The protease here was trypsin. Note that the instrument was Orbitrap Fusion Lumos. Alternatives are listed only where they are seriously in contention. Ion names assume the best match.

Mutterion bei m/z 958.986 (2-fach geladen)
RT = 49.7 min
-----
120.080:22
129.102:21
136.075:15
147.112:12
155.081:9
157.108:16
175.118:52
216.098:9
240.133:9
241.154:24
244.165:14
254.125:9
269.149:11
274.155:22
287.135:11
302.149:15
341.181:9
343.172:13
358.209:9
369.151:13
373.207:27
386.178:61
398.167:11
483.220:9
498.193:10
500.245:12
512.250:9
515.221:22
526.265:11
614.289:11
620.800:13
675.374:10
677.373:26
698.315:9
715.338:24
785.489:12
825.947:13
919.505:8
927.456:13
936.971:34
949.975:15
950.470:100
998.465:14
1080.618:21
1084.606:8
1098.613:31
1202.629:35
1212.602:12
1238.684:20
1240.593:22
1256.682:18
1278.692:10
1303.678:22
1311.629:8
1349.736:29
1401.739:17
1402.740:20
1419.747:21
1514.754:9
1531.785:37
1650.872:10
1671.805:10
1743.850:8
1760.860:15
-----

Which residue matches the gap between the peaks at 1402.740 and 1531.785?
A difference of 129.045 is observed; it matches glutamate (E), residue mass 129.043.

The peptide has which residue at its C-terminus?
R, that is, arginine.

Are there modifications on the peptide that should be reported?
No modification to report.

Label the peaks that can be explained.
950.470 [parent-NH3(2+)] | 386.178 [b3] | 175.118 [y1] | 1531.785 [y13] | 1202.629 [y10] | 677.373 [y6] | 715.338 [b6] | 515.221 [b4] | 1240.593 [b10] | 1303.678 [y11] | 120.080 [F immonium] | 1402.740 [y12] | 157.108 [y1-H2O] | 949.975 [parent-H2O(2+)] | 1760.860 [y15] | 998.465 [b8] | 369.151 [b3-NH3] | 343.172 [y3-NH3] | 620.800 [b10(2+)] | 1212.602 [a10] | 614.289 [b5] | 526.265 [internal PWIE] | 498.193 [b4-NH3] | 1671.805 [b14] | 698.315 [b6-NH3] | 1514.754 [y13-NH3] | 254.125 [b2-NH3] | 1311.629 [b11] | 919.505 [y8]

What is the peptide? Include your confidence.
#1 RNDEVTPWIEAFVNAR	0.99